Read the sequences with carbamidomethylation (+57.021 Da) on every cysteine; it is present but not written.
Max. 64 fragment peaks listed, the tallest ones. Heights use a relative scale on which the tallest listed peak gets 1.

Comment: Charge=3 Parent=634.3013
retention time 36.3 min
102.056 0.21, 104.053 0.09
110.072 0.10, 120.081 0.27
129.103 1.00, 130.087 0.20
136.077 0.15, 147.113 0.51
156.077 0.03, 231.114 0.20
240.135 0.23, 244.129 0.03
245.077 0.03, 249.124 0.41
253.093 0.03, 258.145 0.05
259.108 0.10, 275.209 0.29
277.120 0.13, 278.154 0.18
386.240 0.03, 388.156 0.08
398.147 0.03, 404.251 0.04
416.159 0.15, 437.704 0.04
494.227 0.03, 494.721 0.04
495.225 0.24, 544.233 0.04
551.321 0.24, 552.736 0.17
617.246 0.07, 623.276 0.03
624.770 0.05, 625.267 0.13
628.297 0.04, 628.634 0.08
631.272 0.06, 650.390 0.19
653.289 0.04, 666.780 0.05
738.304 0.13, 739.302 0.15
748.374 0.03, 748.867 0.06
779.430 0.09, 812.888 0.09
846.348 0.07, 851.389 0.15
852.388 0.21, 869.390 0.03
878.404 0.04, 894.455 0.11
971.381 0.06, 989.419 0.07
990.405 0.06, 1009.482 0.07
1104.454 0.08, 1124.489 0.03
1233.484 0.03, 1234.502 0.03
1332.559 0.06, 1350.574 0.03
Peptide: EFEKDKDDDEVFEKK (confidence 99%)
Modifications: none
Formula: C83H125N19O32
Calculated mass: 1899.8738 Da
Cleavages seen: 10 of 14
Protein match: Eukaryotic translation initiation factor 4 gamma 1 (EIF4G1, Q04637)
Position in protein: 850-864
Neutral mass: 1899.882 Da
Order not shown by the fragments: E1-F2, K4-D7
Annotation: y1-H2O 129.10, y1 147.11, a2 249.12, y2 275.21, F immonium 120.08, y4 551.32, int(EK-H2O) 240.14, a1 102.06, y1-NH3 130.09, y5 650.39, b9-H2O²⁺ 552.74, b2 277.12, y7 894.46, b2-H2O 259.11, y6 779.43, y13²⁺ 812.89, b9-H2O 1104.45, b3-H2O 388.16, p-NH3³⁺ 628.63, y8 1009.48, b10-H2O²⁺ 617.25, b8-H2O 989.42, b5-H2O 631.27, b8-NH3 990.41, b11-H2O 1332.56, b11-H2O²⁺ 666.78, int(EK) 258.15, y3 404.25, p-H2O³⁺ 628.30, b7-H2O²⁺ 437.70, y12²⁺ 748.37, y3-H2O 386.24, b10-H2O 1233.48, int(DE) 245.08, int(KD) 244.13, b14-NH3²⁺ 869.39, b11 1350.57

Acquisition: Source species: Homo sapiens. Sample details: material: cell line. The enzyme used for digestion was trypsin. Precursors were fragmented using HCD.